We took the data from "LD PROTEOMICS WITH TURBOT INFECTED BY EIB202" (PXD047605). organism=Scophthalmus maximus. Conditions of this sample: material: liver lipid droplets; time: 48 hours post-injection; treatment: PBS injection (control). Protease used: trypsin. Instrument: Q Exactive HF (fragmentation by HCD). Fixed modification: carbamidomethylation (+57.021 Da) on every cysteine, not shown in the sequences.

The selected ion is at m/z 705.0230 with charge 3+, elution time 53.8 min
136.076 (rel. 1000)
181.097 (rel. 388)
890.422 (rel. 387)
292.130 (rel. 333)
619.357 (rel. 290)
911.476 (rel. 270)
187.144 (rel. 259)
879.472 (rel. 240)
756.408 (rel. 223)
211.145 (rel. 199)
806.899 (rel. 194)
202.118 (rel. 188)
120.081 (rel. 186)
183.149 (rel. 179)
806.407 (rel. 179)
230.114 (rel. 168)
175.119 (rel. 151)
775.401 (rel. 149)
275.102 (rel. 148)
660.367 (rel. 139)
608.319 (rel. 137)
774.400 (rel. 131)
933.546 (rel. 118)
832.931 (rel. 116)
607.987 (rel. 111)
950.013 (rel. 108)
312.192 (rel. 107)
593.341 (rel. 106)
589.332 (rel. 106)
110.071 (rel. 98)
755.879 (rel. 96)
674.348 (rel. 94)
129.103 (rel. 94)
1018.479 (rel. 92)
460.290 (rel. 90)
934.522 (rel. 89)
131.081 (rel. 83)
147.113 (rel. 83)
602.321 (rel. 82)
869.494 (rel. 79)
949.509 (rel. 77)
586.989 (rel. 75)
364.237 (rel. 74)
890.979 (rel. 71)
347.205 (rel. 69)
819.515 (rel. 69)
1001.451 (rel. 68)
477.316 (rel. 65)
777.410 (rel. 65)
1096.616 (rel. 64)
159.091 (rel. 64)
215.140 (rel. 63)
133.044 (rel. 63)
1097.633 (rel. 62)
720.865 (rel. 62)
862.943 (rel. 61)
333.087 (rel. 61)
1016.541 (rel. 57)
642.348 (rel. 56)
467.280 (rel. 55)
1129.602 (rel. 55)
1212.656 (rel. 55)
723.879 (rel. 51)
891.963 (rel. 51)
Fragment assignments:
imm. Y	136.076
b2	292.130
y5	619.357
y15^2+	911.476
y15-CH4SO^2+	879.472
y6	756.408
y13^2+	806.407
y1	175.119
b2-NH3	275.102
y15^3+ isotope	608.319
y13-CH4SO^2+	774.400
y15^3+	607.987
int. PLT	312.192
imm. H	110.071
y12^2+	755.879
y11^2+	674.348
y5-NH3	602.321
y7	869.494
y14^2+	862.943
y8	1016.541
y11-CH4SO^2+	642.348
y9	1129.602
y10-CH4SO	1212.656
y12-CH4SO^2+	723.879
Top candidate: YQPLTYAM[Oxidation]LM[Oxidation]IHPALYR, probability 99%
Modifications: oxidation on M8 and oxidation on M10
Calculated mass: 2112.0536 Da
Mass error: -3.1 ppm
Explained intensity: 47%
Bonds covered: 11 of 16
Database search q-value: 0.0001
Observed mass: 2112.047 Da
Stretches of unproven order: Y1-Q2, A7-M8, P13-Y16